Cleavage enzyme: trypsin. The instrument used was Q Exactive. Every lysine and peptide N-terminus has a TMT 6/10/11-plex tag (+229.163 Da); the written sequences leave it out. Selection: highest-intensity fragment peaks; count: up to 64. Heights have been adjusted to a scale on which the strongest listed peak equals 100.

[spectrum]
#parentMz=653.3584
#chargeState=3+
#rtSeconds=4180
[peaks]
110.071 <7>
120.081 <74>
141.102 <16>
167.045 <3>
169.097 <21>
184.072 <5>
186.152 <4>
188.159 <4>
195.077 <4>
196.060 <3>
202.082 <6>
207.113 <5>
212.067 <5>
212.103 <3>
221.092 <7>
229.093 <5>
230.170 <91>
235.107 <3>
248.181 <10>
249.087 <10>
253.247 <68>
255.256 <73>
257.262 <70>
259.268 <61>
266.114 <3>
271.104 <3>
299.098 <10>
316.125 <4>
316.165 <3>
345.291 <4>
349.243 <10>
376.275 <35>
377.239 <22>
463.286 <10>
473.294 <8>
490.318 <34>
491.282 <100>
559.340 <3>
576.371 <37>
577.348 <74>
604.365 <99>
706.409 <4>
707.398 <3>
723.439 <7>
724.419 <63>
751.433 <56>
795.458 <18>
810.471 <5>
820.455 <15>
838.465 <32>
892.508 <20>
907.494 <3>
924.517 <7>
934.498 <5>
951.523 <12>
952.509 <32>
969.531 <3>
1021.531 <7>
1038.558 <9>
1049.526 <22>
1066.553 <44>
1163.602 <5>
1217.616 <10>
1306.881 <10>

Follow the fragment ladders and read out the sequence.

At charge 3+, a precursor m/z of 653.3584 gives a neutral mass of 1957.053 Da.

y ladder (C-terminus first), start = water + proton (19.018):
y1 376.275: +357.257 = K(+229.16)
y2 490.318: +114.043 = N
y3 577.348: +87.030 = S
y4 724.419: +147.071 = F
y5 795.458: +71.039 = A
y6 892.508: +97.050 = P
Remaining mass between the last y ion and MH+: 1065.55 = unidentified residues

The b-ion series, read from the N-terminus, with a start of 1.007 (one proton):
b1 377.239: +376.232 = F with the terminal +229.16
b2 491.282: +114.043 = N
b3 604.365: +113.083 = L/I
b4 751.433: +147.068 = F
b5 838.465: +87.032 = S
b6 952.509: +114.044 = N
b7 1066.553: +114.044 = N
b8 1163.602: +97.049 = P

matched_peptide = FNIFSNNPAFSNK; calculated_mass = 1957.046 Da. The mass differences alone cannot distinguish L from I.

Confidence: very strong
Fragment ions:
376.275,y1
490.318,y2
577.348,y3
724.419,y4
795.458,y5
892.508,y6
377.239,b1
491.282,b2
604.365,b3
751.433,b4
838.465,b5
952.509,b6
1066.553,b7
1163.602,b8
473.294,y2-17
559.340,y3-18
706.409,y4-18
707.398,y4-17
820.455,b5-18
934.498,b6-18
1049.526,b7-17
1217.616,b9-17
349.243,a1
463.286,a2
576.371,a3
723.439,a4
810.471,a5
924.517,a6
1038.558,a7
141.102,internal PA-28
169.097,internal PA
184.072,internal SN-18
202.082,internal SN
207.113,internal FS-28
212.103,internal NP
229.093,internal NN
235.107,internal FS
316.125,internal SNN
316.165,internal PAF
120.081,imm. F
230.170,whole tag